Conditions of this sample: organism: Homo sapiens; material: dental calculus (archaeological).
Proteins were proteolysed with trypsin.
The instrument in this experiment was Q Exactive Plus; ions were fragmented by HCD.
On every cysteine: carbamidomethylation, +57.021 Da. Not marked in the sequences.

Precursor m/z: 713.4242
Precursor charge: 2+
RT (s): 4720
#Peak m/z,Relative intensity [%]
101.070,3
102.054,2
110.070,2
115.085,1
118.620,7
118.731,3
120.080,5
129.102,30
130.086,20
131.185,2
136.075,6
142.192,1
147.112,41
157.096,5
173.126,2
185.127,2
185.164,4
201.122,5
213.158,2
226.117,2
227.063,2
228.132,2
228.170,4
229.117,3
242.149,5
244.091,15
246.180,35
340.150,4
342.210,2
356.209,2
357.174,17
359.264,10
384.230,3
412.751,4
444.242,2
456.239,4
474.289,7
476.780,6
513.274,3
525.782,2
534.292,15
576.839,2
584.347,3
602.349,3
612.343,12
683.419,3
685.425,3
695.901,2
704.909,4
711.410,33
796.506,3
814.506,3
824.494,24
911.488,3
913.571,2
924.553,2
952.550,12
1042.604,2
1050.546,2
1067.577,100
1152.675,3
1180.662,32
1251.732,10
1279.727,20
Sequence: GVAREVVLQDIVK (very strong)
Formula: C63H112N18O19 | Theoretical neutral mass: 1424.8351 Da | Backbone bonds with an ion: 11 of 12 | Observed mass: 1424.834 Da | Residues the ladder does not order: G1-V2
Labelled peaks:
101.070 Q immonium
102.054 E immonium
129.102 a2
130.086 y1-NH3
147.112 y1
157.096 b2
185.164 internal VL-CO
201.122 internal EV-CO
213.158 internal VL
228.132 b3
228.170 y2-H2O
229.117 internal EV
242.149 internal LQ
244.091 internal QD
246.180 y2
356.209 b7 2+
357.174 internal LQD
359.264 y3
384.230 b4
412.751 b8 2+
474.289 y4
476.780 b9 2+
513.274 b5
525.782 b10-NH3 2+
534.292 b10 2+
584.347 a6
602.349 y5
612.343 b6
683.419 a7
704.909 p-NH3 2+
711.410 b7
814.506 y7
824.494 b8
913.571 y8
924.553 a9
952.550 b9
1042.604 y9
1050.546 b10-NH3
1067.577 b10
1180.662 b11
1251.732 y11-H2O
1279.727 b12